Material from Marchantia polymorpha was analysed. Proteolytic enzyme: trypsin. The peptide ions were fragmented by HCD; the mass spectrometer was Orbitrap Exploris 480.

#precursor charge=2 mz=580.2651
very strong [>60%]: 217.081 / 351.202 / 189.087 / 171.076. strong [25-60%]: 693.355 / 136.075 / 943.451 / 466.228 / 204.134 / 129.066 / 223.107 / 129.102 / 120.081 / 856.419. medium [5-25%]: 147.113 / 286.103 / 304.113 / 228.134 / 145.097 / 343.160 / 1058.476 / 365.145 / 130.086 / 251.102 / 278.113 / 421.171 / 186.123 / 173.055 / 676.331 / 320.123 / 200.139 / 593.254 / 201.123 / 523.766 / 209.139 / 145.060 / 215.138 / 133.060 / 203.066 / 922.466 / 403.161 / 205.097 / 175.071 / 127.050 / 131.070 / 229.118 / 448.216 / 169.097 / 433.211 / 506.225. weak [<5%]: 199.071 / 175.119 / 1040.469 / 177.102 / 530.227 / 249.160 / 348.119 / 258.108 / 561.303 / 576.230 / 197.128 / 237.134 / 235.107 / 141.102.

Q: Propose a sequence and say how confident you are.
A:
- TDSYNLDFGK | 99%

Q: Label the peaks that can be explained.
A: y1 = 147.113, y2 = 204.134, y3 = 351.202, y4 = 466.228, y6 = 693.355, y7 = 856.419, y8 = 943.451, y9 = 1058.476, b2 = 217.081, b3 = 304.113, y1-H2O = 129.102, y1-NH3 = 130.086, y2-H2O = 186.123, y4-H2O = 448.216, y5-H2O = 561.303, y6-NH3 = 676.331, y9-H2O = 1040.469, b2-H2O = 199.071, b3-H2O = 286.103, a2 = 189.087, internal DS-CO = 175.071, internal FG-CO = 177.102, internal NL-CO = 200.139, internal LD-CO = 201.123, internal DS = 203.066, internal FG = 205.097, internal SY-CO = 223.107, internal NL = 228.134, internal LD = 229.118, internal SY = 251.102, internal YN = 278.113, internal DFG = 320.123, internal NLD = 343.160, internal SYN = 365.145, internal YNLD = 506.225, immonium F = 120.081, immonium Y = 136.075

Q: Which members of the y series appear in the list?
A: y1, y2, y3, y4, y6, y7, y8 and y9.

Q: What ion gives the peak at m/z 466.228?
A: Peak m/z 466.228 -> y4: the last 4 residues (DFGK), charge 1+.

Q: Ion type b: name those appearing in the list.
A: b2 and b3.